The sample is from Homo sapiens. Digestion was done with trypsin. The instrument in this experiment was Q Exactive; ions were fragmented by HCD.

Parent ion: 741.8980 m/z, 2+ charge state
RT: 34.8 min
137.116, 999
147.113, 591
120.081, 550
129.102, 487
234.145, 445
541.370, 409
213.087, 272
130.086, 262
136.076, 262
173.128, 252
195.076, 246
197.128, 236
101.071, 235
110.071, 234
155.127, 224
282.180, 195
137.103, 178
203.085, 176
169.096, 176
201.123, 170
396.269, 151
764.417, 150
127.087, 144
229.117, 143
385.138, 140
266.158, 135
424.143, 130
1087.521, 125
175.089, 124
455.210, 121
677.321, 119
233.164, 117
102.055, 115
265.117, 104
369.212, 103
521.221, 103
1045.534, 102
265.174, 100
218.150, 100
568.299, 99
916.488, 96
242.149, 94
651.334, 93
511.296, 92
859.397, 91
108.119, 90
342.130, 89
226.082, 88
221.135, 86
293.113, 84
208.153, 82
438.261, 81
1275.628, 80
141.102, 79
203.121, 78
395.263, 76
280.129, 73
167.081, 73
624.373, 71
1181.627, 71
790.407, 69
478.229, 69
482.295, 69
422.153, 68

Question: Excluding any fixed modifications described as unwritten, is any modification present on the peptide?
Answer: Yes, it is modified: a heavy SILAC label on K1 and a heavy SILAC label on K12.

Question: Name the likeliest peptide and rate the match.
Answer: K[Label:13C(6)15N(2)]AMVEYEIDLQK[Label:13C(6)15N(2)] (0.99)

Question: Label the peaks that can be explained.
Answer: imm(Q) 101.071; imm(E) 102.055; imm(Y) 136.076; y1-H2O 137.116; y1 155.127; b2 208.153; y2-H2O 265.174; y2-NH3 266.158; y3 396.269; b4 438.261; y4 511.296; y5 624.373; b7 859.397; y7 916.488; y8 1045.534; b9 1087.521; y10 1275.628